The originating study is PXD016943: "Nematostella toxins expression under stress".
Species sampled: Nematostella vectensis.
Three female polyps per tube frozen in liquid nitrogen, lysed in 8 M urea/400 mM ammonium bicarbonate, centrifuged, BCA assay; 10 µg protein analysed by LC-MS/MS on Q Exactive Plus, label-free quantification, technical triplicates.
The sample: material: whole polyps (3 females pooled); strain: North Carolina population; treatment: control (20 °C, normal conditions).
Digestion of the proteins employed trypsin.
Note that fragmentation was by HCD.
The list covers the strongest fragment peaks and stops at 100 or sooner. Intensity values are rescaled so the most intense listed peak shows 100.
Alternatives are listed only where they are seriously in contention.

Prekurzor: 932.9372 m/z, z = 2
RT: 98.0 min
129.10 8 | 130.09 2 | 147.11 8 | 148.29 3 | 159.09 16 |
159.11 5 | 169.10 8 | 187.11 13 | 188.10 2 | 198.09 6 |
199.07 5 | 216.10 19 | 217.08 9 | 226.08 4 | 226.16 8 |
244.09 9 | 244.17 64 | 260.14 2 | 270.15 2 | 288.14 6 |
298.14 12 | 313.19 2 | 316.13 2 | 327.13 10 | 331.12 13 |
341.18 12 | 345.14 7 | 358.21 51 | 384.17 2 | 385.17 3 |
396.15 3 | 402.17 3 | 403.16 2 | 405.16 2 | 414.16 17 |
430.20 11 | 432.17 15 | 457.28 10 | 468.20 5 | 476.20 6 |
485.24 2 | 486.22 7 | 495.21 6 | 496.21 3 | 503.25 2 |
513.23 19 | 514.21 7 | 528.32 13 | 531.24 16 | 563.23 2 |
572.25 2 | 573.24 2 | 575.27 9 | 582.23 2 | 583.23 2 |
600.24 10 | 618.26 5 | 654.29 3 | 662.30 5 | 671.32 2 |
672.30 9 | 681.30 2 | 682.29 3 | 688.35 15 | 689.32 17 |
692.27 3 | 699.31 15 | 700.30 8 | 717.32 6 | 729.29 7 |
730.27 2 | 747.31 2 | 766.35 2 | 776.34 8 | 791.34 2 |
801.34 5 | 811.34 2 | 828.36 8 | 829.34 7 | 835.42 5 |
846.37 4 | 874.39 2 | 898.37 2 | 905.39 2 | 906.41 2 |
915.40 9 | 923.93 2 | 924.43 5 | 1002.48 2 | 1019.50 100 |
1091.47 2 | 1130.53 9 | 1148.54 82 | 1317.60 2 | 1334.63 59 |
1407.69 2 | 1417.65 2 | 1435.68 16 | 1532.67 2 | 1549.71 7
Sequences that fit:
1. VSENTWESPFC(cam)AVNPK, 0.99
Mods: carbamidomethylation on C11
Calculated mass: 1863.8461 Da
Matched intensity: 81%
Protein: Coronin (NEMVEDRAFT_v1g12130, A7SAI2)
Residues: 28-43
Marked peaks: 129.10 (y1-H2O+); 130.09 (y1-NH3+); 147.11 (y1+); 159.09 (immonium W); 159.11 (a2+); 169.10 (b2-H2O+); 187.11 (b2+); 188.10 (int NT-CO); 198.09 (int NT-H2O); 199.07 (int SE-H2O); 216.10 (int NT); 217.08 (int SE); 226.08 (int EN-H2O); 226.16 (y2-H2O+); 244.09 (int EN); 244.17 (y2+); 260.14 (int TW-CO); 288.14 (int TW); 298.14 (b3-H2O+); 327.13 (int ENT-H2O); 331.12 (int SEN); 341.18 (y3-NH3+); 345.14 (int ENT); 358.21 (y3+); 403.16 (int WES); 405.16 (int PFC(cam)); 430.20 (b4+); 432.17 (int SENT); 457.28 (y4+); 476.20 (int PFC(cam)A); 503.25 (a5+); 513.23 (b5-H2O+); 514.21 (b5-NH3+); 528.32 (y5+); 531.24 (b5+); 575.27 (int PFC(cam)AV); 671.32 (y6-NH3+); 688.35 (y6+); 699.31 (b6-H2O+); 700.30 (b6-NH3+); 717.32 (b6+); 766.35 (y13-H2O++); 828.36 (b7-H2O+); 829.34 (b7-NH3+); 835.42 (y7+); 846.37 (b7+); 874.39 (y15-H2O++); 923.93 (prec-H2O++); 1002.48 (y9-NH3+); 1019.50 (y9+); 1130.53 (y10-H2O+); 1148.54 (y10+); 1317.60 (y11-NH3+); 1334.63 (y11+); 1417.65 (y12-H2O+); 1435.68 (y12+); 1549.71 (y13+)